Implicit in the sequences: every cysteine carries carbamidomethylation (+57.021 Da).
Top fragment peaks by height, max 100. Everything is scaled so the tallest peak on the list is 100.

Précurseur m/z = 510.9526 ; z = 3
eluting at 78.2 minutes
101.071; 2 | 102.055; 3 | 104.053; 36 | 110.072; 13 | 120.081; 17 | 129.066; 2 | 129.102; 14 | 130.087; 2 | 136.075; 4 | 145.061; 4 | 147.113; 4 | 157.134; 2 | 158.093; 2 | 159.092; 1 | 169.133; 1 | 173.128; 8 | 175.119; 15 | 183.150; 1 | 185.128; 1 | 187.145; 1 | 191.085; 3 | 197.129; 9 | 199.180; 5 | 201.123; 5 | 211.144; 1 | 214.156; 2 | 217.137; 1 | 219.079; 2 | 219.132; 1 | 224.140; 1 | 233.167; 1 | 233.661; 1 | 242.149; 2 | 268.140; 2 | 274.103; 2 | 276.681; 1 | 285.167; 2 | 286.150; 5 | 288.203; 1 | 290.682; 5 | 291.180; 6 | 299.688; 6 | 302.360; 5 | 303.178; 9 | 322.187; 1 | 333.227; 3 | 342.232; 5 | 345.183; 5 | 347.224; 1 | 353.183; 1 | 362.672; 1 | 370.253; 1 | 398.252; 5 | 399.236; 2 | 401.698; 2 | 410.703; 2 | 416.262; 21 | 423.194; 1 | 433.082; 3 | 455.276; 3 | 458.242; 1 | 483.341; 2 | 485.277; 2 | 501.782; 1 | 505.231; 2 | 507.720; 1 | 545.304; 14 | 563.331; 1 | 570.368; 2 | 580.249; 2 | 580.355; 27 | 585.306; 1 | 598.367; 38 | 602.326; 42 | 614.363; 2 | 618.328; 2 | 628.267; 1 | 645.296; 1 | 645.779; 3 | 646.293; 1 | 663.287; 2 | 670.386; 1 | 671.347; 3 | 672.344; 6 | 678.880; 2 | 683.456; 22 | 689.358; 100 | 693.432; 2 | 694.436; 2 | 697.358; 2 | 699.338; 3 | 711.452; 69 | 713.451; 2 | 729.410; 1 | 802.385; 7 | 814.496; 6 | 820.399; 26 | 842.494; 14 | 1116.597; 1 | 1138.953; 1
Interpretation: QRLISLMSGELQR - 0.99
Modifications: none
Mass error: +0.8 ppm
Share of listed intensity explained: 76%
Organism: Homo sapiens
Measured neutral mass: 1529.836 Da
Order not shown by the fragments: Q1-R2, I4-S5
Peak annotations:
101.071,a1+
102.055,imm E
104.053,imm M
145.061,internal SG
158.093,y1-NH3+
173.128,internal IS-CO
175.119,y1+
191.085,internal MS-CO
201.123,internal IS
214.156,internal LQ-CO
219.079,internal MS
242.149,internal LQ
268.140,b2-NH3+
274.103,internal SGE
285.167,b2+
286.150,y2-NH3+
290.682,b5-H2O++
299.688,b5++
303.178,y2+
345.183,y6++
347.224,b6-H2O++
370.253,a3+
398.252,b3+
399.236,y3-NH3+
401.698,y7-H2O++
410.703,y7++
416.262,y3+
458.242,y8-H2O++
545.304,y4+
580.355,b5-H2O+
585.306,y5-NH3+
598.367,b5+
602.326,y5+
671.347,y6-H2O+
683.456,a6+
689.358,y6+
711.452,b6+
802.385,y7-H2O+
814.496,a7+
820.399,y7+
842.494,b7+

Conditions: Species: Homo sapiens. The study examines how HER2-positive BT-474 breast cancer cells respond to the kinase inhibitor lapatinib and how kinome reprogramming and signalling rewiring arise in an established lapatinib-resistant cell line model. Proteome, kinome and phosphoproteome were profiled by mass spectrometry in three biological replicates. The sample: material: cultured breast cancer cells; fraction: 01. Protein cleavage by trypsin. The peptide ions were fragmented by HCD.